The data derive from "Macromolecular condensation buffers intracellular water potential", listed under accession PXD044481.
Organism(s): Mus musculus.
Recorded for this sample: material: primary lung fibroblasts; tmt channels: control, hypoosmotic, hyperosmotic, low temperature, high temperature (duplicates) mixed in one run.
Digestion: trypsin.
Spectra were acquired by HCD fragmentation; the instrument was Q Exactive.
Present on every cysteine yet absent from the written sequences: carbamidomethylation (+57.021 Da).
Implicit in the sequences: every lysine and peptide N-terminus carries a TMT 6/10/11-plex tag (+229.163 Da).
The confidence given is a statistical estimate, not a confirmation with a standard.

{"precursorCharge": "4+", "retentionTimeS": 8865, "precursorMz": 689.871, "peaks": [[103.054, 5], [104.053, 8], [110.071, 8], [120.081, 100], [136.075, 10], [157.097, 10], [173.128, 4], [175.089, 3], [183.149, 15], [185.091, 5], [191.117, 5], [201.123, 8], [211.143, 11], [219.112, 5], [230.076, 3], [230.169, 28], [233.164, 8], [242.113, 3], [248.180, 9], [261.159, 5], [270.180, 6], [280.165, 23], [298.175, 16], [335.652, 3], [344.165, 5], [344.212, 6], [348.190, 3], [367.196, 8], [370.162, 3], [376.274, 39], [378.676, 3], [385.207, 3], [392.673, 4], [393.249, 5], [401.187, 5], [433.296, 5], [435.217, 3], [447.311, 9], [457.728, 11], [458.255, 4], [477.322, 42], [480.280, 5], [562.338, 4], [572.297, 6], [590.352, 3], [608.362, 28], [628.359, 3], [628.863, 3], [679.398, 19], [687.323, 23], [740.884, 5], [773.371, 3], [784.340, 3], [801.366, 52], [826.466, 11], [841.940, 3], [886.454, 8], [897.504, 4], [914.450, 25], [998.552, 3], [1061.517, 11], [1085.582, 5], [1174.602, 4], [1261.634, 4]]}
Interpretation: NNNDNIFLSPLSISTAFAMTK
Est. probability: 0.99
Formula: C117[13C]8H200N28[15N]2O37S
Theoretical neutral mass: 2755.4620 Da
Backbone bonds with an ion: 17 of 20
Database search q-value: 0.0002
Protein: Antithrombin-III (SERPINC1, P41361)
Taxon: Bos taurus
Order not fixed by the main ion series: P10-I13
Identified fragments:
| m/z | ion |
|---|---|
| 104.053 | immonium M |
| 120.081 | immonium F |
| 157.097 | int SP-CO |
| 173.128 | int LS-CO |
| 183.149 | int PL-CO |
| 185.091 | int SP |
| 191.117 | int AF-CO |
| 201.123 | int LS |
| 211.143 | int PL |
| 219.112 | int AF |
| 230.076 | int ND |
| 230.169 | cleaved tag |
| 233.164 | int IF-CO |
| 261.159 | int IF |
| 280.165 | int LSP-H2O |
| 298.175 | int LSP |
| 344.212 | b1 |
| 348.190 | int FLS |
| 376.274 | y1 |
| 385.207 | int SPLS |
| 458.255 | b2 |
| 477.322 | y2 |
| 572.297 | b3 |
| 590.352 | y3-H2O |
| 608.362 | y3 |
| 679.398 | y4 |
| 687.323 | b4 |
| 773.371 | a5 |
| 784.340 | b5-NH3 |
| 801.366 | b5 |
| 826.466 | y5 |
| 886.454 | a6 |
| 897.504 | y6 |
| 914.450 | b6 |
| 998.552 | y7 |
| 1061.517 | b7 |
| 1085.582 | y8 |
| 1174.602 | b8 |
| 1261.634 | b9 |